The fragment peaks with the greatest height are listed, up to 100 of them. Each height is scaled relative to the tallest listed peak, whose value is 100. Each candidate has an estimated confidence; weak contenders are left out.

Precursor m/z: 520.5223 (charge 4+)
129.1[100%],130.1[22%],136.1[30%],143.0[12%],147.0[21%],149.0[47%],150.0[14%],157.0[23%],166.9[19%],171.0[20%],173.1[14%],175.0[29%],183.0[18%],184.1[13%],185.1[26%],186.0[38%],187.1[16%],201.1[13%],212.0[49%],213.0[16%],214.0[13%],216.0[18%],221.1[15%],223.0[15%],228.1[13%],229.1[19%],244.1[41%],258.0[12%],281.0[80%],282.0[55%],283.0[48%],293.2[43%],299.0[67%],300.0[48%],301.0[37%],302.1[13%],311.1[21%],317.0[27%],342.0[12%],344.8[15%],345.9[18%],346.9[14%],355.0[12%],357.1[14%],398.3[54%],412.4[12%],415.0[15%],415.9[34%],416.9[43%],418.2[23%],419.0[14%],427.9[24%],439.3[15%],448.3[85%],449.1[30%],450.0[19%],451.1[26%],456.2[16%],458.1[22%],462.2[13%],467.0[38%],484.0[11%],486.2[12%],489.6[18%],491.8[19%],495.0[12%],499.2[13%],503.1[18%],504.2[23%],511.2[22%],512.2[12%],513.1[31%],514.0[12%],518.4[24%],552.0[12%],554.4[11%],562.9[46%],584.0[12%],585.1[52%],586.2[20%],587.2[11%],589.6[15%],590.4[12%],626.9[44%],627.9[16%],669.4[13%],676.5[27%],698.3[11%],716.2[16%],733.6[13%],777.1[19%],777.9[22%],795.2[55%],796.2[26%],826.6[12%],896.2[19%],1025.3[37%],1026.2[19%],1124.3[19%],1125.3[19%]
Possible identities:
- GASPN[Deamidated]VSNVKVETPLHMAAR, 60%
- GASPNVSN[Deamidated]VKVETPLHMAAR, 25%
The doubt is over which residue is modified.
Protein: Ankyrin-1 (ANK1, P16157); Taxon: Homo sapiens; Measured neutral mass: 2078.060 Da
Annotation (top candidate): [(129.1, "b2+"), (157.0, "y1-H2O+ or b4++"), (175.0, "y1+"), (216.0, "b3+"), (228.1, "y2-H2O+"), (293.2, "y5++"), (299.0, "y3-H2O+"), (317.0, "y3+"), (398.3, "y7++"), (448.3, "y4+"), (449.1, "y4+ isotope"), (562.9, "y10++"), (585.1, "y5+"), (586.2, "y5+ isotope"), (626.9, "y11++"), (676.5, "y12++"), (698.3, "y6+"), (733.6, "y13++"), (795.2, "y7+"), (796.2, "y7+ isotope"), (826.6, "y15++"), (896.2, "y8+"), (1025.3, "y9+"), (1026.2, "y9+ isotope")]

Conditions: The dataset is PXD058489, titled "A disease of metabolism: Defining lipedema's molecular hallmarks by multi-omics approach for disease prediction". Biological source: Homo sapiens. Experimental condition: run type: fraction series; material: subcutaneous adipose tissue; fraction: gel slice 1. Digested with trypsin. Instrument = Orbitrap Fusion Lumos. Fragment masses are of low resolution, good to about 0.5 m/z.